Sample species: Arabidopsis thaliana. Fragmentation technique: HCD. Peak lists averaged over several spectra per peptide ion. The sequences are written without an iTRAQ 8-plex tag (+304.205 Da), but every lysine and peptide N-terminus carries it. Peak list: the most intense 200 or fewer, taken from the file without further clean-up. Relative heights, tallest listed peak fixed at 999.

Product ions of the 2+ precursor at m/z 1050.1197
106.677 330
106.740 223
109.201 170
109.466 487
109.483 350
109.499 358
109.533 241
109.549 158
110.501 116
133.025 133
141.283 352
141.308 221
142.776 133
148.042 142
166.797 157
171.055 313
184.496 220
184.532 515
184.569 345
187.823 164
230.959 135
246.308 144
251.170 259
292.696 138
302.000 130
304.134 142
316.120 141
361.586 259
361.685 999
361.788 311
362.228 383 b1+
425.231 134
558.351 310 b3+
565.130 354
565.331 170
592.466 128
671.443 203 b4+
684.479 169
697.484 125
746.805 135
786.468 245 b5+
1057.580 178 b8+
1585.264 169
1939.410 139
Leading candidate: GPVIDEAALVEHLK (confidence 90%)
Modifications: only the fixed ones; Elemental formula: C81[13C]14H159N23[15N]2O27; Matched intensity: 12%; Protein's organism: Arabidopsis thaliana; Order not fixed by the main ion series: P2-V3, E6-A8, L9-K14